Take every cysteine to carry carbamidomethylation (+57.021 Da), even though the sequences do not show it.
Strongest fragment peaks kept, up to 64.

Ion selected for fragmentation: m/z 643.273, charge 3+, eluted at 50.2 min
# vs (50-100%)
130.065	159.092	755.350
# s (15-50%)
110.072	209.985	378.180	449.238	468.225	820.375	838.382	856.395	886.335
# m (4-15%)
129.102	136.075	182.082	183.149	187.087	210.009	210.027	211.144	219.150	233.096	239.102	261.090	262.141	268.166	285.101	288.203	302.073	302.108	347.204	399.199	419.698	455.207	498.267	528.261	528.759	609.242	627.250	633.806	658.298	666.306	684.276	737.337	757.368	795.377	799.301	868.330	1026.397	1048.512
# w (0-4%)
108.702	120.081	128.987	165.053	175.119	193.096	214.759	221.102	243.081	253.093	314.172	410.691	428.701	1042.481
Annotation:
ion	m/z
Imm-H	110.072
y1-H2O	129.102
Imm-W	159.092
b2-CH4SO	221.102
int(HD)	253.093
y2	262.141
b2	285.101
y6++	378.180
y3	399.199
y7-H2O++	419.698
y7++	428.701
b4	455.207
y4	498.267
int(PCVHD)	609.242
y5	658.298
b7	684.276
y6-H2O	737.337
y6	755.350
b8	799.301
y7-H2O	838.382
y7	856.395
b9-H2O	868.330
b9	886.335
y8	1042.481
Putative peptide: HM(ox)GLGGDDSWTPCVHDK
Assignment confidence: 99%
Calculated monoisotopic mass: 1926.7989 Da
Explained intensity: 56%
Backbone bonds with an ion: 11 of 16
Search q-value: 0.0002
Neutral mass: 1926.797 Da
Order not fixed by the main ion series: H1-M2, G3-L4, G5-D7, D16-K17

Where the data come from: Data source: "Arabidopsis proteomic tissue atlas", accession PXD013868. Sample species: Arabidopsis thaliana. Sample conditions: strain: Columbia-0; genotype: wild type. The protein sample was treated with trypsin for digestion. Measured on Q Exactive HF (HCD).